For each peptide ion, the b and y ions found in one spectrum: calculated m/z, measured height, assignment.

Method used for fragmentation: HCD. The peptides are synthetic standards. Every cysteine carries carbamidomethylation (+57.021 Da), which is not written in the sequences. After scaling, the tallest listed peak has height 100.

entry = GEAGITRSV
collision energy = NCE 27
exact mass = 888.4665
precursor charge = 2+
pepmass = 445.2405
x=703.410 y=100 <y7>
x=632.373 y=90 <y6>
x=462.267 y=80 <y4>
x=187.071 y=76 <b2>
x=575.351 y=24 <y5>
x=258.108 y=16 <b3>
x=352.208 y=14 <y7^2>
x=315.130 y=11 <b4>
x=361.219 y=8 <y3>
x=288.179 y=7 <y5^2>
x=205.118 y=4 <y2>
x=428.214 y=4 <b5>
x=685.363 y=4 <b7>
x=118.086 y=1 <y1>
x=316.690 y=1 <y6^2>
x=772.395 y=1 <b8>

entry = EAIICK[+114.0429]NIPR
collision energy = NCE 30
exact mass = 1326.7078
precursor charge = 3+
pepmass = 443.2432
x=272.172 y=100 <y2>
x=499.299 y=49 <y4>
x=451.237 y=38 <y6^2>
x=507.779 y=27 <y7^2>
x=901.467 y=24 <y6>
x=385.256 y=22 <y3>
x=741.437 y=21 <y5>
x=175.119 y=16 <y1>
x=371.222 y=10 <y5^2>
x=201.087 y=9 <b2>
x=1014.551 y=4 <y7>
x=314.171 y=3 <b3>
x=136.589 y=1 <y2^2>

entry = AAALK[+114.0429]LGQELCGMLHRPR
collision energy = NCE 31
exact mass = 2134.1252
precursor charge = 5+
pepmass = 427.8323
x=513.758 y=100 <y8^2>
x=433.743 y=56 <y7^2>
x=428.273 y=32 <y3>
x=570.300 y=25 <y9^2>
x=634.821 y=23 <y10^2>
x=143.081 y=22 <b2>
x=727.361 y=19 <y12^2>
x=214.119 y=14 <b3>
x=783.903 y=10 <y13^2>
x=272.172 y=9 <y2>
x=175.119 y=6 <y1>
x=339.712 y=6 <y5^2>
x=283.169 y=5 <y4^2>
x=327.203 y=5 <b4>
x=342.841 y=5 <y8^3>
x=565.332 y=5 <y4>
x=569.341 y=5 <b5>
x=405.232 y=4 <y6^2>
x=678.416 y=2 <y5>

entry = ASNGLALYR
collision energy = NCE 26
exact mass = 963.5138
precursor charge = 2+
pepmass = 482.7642
x=522.303 y=100 <y4>
x=692.409 y=51 <y6>
x=806.452 y=41 <y7>
x=451.266 y=29 <y3>
x=635.388 y=23 <y5>
x=159.076 y=17 <b2>
x=338.182 y=14 <y2>
x=330.141 y=11 <b4>
x=175.119 y=6 <y1>
x=403.730 y=6 <y7^2>
x=893.484 y=6 <y8>
x=443.225 y=5 <b5>
x=447.246 y=4 <y8^2>
x=273.119 y=2 <b3>
x=514.262 y=2 <b6>

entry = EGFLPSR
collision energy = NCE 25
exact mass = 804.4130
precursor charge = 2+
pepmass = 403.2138
x=359.204 y=100 <y3>
x=472.288 y=13 <y4>
x=334.140 y=5 <b3>
x=619.356 y=5 <y5>
x=175.119 y=4 <y1>
x=187.071 y=4 <b2>
x=262.151 y=4 <y2>
x=236.648 y=3 <y4^2>
x=676.378 y=3 <y6>

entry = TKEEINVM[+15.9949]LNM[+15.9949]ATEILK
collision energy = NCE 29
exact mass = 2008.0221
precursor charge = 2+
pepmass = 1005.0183
x=601.319 y=100 <b5>
x=230.150 y=96 <b2>
x=260.197 y=77 <y2>
x=1195.606 y=77 <y10>
x=814.430 y=75 <b7>
x=935.487 y=65 <y8>
x=1408.717 y=59 <y12>
x=488.235 y=58 <b4>
x=359.193 y=52 <b3>
x=147.113 y=49 <y1>
x=603.371 y=48 <y5>
x=961.466 y=48 <b8>
x=1048.571 y=48 <y9>
x=373.281 y=47 <y3>
x=818.881 y=43 <b14^2>
x=1779.887 y=34 <y15>
x=1074.550 y=33 <b9>
x=1521.802 y=33 <y13>
x=715.362 y=28 <b6>
x=1294.675 y=24 <y11>
x=1188.593 y=22 <b10>
x=674.408 y=20 <y6>

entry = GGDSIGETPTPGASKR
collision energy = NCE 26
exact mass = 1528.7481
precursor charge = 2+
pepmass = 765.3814
x=813.458 y=100 <y8>
x=1100.569 y=70 <y11>
x=914.505 y=48 <y9>
x=615.357 y=33 <y6>
x=650.846 y=30 <y13^2>
x=550.788 y=22 <y11^2>
x=717.305 y=18 <b8>
x=1043.548 y=16 <y10>
x=317.109 y=13 <b4>
x=607.330 y=12 <y12^2>
x=430.193 y=11 <b5>
x=616.257 y=10 <b7>
x=175.119 y=6 <y1>
x=390.246 y=5 <y3>
x=1213.654 y=5 <y12>
x=708.360 y=4 <y14^2>
x=487.215 y=3 <b6>
x=716.405 y=3 <y7>
x=230.077 y=2 <b3>
x=407.233 y=2 <y8^2>
x=457.756 y=2 <y9^2>
x=518.305 y=1 <y5>
x=736.871 y=1 <y15^2>
x=1355.644 y=1 <b15>

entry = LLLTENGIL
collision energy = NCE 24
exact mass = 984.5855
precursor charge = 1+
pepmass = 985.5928
x=854.498 y=100 <b8>
x=741.414 y=51 <b7>
x=646.341 y=32 <y6>
x=759.425 y=27 <y7>
x=570.350 y=18 <b5>
x=545.293 y=12 <y5>
x=441.307 y=10 <b4>

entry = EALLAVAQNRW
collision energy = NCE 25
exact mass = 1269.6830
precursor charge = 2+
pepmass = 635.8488
x=205.097 y=100 <y1>
x=844.442 y=86 <y7>
x=674.337 y=69 <y5>
x=773.405 y=69 <y6>
x=314.171 y=42 <b3>
x=957.526 y=35 <y8>
x=603.300 y=25 <y4>
x=201.087 y=23 <b2>
x=498.292 y=17 <b5>
x=427.255 y=13 <b4>
x=475.241 y=11 <y3>
x=597.361 y=10 <b6>
x=1070.611 y=7 <y9>
x=479.267 y=6 <y8^2>
x=361.198 y=5 <y2>
x=535.809 y=3 <y9^2>
x=668.398 y=2 <b7>

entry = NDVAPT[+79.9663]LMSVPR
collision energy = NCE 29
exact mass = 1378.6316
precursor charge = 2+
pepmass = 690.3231
x=329.146 y=100 <b3>
x=230.077 y=95 <b2>
x=490.735 y=61 <y8^2>
x=1051.501 y=38 <y9>
x=980.464 y=37 <y8>
x=272.172 y=32 <y2>
x=589.313 y=29 <y5>
x=400.183 y=19 <b4>
x=458.272 y=18 <y4>
x=526.254 y=16 <y9^2>
x=175.119 y=10 <y1>
x=371.240 y=9 <y3>

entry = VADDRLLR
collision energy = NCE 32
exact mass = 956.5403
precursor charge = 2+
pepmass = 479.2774
x=336.711 y=100 <y5^2>
x=279.198 y=42 <y4^2>
x=175.119 y=31 <y1>
x=783.436 y=13 <b7>
x=429.743 y=11 <y7^2>
x=171.113 y=9 <b2>
x=394.225 y=9 <y6^2>
x=401.287 y=7 <y3>
x=670.352 y=6 <b6>
x=557.268 y=5 <b5>
x=288.203 y=3 <y2>
x=787.442 y=2 <y6>
x=286.140 y=1 <b3>

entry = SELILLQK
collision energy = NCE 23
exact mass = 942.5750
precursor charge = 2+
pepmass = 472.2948
x=727.508 y=100 <y6>
x=217.082 y=75 <b2>
x=614.424 y=50 <y5>
x=501.340 y=38 <y4>
x=330.166 y=29 <b3>
x=388.255 y=12 <y3>
x=364.257 y=9 <y6^2>
x=443.250 y=7 <b4>
x=275.171 y=5 <y2>
x=147.113 y=4 <y1>
x=556.334 y=3 <b5>
x=856.550 y=3 <y7>
x=669.418 y=2 <b6>

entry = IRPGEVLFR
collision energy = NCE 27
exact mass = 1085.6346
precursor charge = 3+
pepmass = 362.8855
x=553.309 y=100 <b5>
x=435.271 y=96 <y3>
x=322.187 y=70 <y2>
x=652.378 y=23 <b6>
x=175.119 y=22 <y1>
x=534.340 y=21 <y4>
x=270.192 y=17 <b2>
x=487.283 y=14 <y8^2>
x=424.267 y=13 <b4>
x=277.158 y=7 <b5^2>
x=218.139 y=6 <y3^2>
x=720.404 y=5 <y6>
x=409.232 y=4 <y7^2>
x=326.692 y=2 <b6^2>
x=663.382 y=2 <y5>
x=267.674 y=1 <y4^2>

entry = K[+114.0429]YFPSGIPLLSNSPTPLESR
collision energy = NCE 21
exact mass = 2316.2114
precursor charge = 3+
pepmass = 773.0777
x=799.431 y=100 <y7>
x=907.467 y=96 <b7>
x=705.883 y=79 <y13^2>
x=759.901 y=74 <b13^2>
x=1087.538 y=46 <y10>
x=886.463 y=39 <y8>
x=615.848 y=35 <b10^2>
x=1000.506 y=27 <y9>
x=601.330 y=22 <y5>
x=1117.604 y=22 <b9>
x=400.219 y=21 <y7^2>
x=559.306 y=20 <b9^2>
x=502.764 y=19 <b8^2>
x=553.277 y=18 <b3>
x=659.364 y=16 <b11^2>
x=882.978 y=12 <y17^2>
x=1230.688 y=11 <b10>
x=443.735 y=10 <y8^2>
x=716.385 y=10 <b12^2>
x=1200.622 y=10 <y11>
x=262.151 y=9 <y2>
x=406.208 y=8 <b2>
x=600.815 y=8 <y11^2>
x=794.383 y=8 <b6>
x=858.951 y=8 <b15^2>
x=702.378 y=7 <y6>
x=1028.541 y=7 <b18^2>
x=1317.720 y=7 <b11>
x=544.273 y=6 <y10^2>
x=301.169 y=5 <y5^2>
x=391.194 y=5 <y3>
x=956.512 y=5 <y18^2>
x=1410.759 y=5 <y13>
x=1518.795 y=5 <b13>
x=500.757 y=4 <y9^2>
x=964.020 y=4 <b17^2>
x=1431.763 y=4 <b12>
x=454.237 y=3 <b7^2>